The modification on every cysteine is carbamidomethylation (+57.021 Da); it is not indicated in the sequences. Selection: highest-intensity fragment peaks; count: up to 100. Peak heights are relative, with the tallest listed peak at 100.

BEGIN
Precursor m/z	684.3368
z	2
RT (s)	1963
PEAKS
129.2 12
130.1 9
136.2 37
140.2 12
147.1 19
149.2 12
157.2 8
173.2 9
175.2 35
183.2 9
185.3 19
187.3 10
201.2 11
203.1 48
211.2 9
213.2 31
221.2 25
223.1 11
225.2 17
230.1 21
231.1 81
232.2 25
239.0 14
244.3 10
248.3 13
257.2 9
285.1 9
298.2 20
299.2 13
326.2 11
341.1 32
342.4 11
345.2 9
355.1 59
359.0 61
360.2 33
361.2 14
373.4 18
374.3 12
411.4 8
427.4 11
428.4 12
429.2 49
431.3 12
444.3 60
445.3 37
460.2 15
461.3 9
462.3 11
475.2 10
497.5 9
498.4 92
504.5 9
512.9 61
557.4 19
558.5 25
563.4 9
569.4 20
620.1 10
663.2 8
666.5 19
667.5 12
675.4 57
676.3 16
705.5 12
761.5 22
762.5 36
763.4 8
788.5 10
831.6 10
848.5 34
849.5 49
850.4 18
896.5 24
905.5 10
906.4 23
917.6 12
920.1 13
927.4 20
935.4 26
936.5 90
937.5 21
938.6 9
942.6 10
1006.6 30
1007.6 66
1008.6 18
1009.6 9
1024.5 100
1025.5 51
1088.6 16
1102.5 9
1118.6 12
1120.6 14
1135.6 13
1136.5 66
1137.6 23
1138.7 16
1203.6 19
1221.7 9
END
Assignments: y9+ 1024.5 | b2+ 231.1 | y9++ 512.9 | precursor-H2O++ 675.4 | y9+ isotope 1025.5 | a2+ 203.1 | b2-H2O+ 213.2 | b8+ 906.4 | y2-H2O+ 230.1 | y10++ 569.4 | y8+ 927.4 | y1+ 147.1 | b11-H2O+ 1203.6 | b10+ or y10-NH3+ 1120.6 | y2+ 248.3 | y6+ 705.5 | b3-H2O+ 326.2 | y4+ 462.3 | b11+ 1221.7 | b10-H2O+ 1102.5 | b6+ 663.2
Possible identities:
* ETLPAEQDLTTK, carrying a sodium ion in place of a proton (+21.982 Da) at an undetermined site - 90%
Protein: Proteasome subunit alpha type-1 (PSMA1, P25786)
Measured neutral mass: 1366.659 Da

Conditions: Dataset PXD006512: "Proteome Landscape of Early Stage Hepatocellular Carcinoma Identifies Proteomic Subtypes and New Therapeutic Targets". Sample: Homo sapiens. For digestion, trypsin was used. Acquisition: HCD on Orbitrap Fusion. Fragments were measured at unit resolution, so match them within 0.5 m/z.